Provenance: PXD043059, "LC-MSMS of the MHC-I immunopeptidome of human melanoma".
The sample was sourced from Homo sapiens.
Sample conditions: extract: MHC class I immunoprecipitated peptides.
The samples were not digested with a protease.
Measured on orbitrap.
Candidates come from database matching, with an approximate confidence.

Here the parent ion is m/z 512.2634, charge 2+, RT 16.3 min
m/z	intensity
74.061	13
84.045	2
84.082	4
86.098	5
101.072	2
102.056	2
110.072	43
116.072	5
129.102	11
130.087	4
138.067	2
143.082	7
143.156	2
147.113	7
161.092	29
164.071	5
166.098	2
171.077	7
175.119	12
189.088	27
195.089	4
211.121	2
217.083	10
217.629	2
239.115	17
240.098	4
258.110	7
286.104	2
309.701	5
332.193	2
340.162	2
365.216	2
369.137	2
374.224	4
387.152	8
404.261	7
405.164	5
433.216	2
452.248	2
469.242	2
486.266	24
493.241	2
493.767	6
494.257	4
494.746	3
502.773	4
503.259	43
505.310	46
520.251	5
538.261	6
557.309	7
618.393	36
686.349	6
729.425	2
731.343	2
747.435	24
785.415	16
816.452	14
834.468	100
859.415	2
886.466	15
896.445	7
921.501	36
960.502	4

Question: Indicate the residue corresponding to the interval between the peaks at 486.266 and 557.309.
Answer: The peaks are 71.043 apart, matching alanine (A) with residue mass 71.037.

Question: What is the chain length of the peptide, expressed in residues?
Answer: It has 10 residues.

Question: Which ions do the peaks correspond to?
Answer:
74.061 imm. T
84.045 imm. E-18
84.082 imm. K-17
101.072 imm. Q
102.056 imm. E
110.072 imm. H
129.102 y1-18
130.087 y1-17
147.113 y1
211.121 a2
239.115 b2
332.193 y3
340.162 int PGGQ
469.242 y5-17
486.266 y5
503.259 precursor-18^2+
520.251 b5-18
538.261 b5
557.309 y6
686.349 y7
731.343 b8-18
785.415 y8
859.415 b9-18
886.466 y9

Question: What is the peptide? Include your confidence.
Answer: HTVEAPGGQK (high)